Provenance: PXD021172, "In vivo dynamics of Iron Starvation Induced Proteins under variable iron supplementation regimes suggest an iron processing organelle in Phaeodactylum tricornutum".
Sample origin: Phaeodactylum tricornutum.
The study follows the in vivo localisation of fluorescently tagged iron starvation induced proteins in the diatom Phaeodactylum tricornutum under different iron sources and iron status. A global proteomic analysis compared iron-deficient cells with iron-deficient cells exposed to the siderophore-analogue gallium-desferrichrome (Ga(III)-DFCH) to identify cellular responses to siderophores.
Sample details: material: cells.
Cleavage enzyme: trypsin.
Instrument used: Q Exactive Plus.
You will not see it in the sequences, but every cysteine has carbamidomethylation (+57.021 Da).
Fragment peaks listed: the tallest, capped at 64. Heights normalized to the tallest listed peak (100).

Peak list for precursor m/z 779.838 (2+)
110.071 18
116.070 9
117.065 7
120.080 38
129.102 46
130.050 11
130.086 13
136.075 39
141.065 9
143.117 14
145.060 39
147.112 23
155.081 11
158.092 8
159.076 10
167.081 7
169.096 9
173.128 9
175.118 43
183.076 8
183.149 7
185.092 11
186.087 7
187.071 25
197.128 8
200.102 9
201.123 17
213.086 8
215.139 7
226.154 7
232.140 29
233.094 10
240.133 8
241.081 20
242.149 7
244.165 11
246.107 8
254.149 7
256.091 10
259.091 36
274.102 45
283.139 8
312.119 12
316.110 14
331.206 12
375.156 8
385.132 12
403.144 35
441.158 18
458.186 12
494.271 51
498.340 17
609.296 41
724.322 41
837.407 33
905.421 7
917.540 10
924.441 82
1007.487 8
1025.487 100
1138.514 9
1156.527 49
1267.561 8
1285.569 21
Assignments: 117.065 a2 | 136.075 imm(Y) | 145.060 b2 | 158.092 y1-17 | 159.076 internal GE-28 | 173.128 internal SL-28 | 175.118 y1 | 187.071 internal GE | 201.123 internal SL | 232.140 y2 | 233.094 internal MT | 241.081 internal EE-18 | 246.107 a3 | 256.091 b3-18 | 259.091 internal EE | 274.102 b3 | 316.110 internal GEE | 331.206 y3 | 385.132 b4-18 | 403.144 b4 | 494.271 y4 | 609.296 y5 | 724.322 y6 | 837.407 y7 | 924.441 y8 | 1025.487 y9 | 1138.514 y10-18 | 1156.527 y10 | 1267.561 y11-18 | 1285.569 y11
Candidates, best first:
1) SGEEMTSLDDYVGR: very high, 99%
Modifications: none | Theoretical neutral mass: 1557.6617 Da | From protein: Heat shock protein 90 (Q5DK78) | Order taken from the database: S1-G2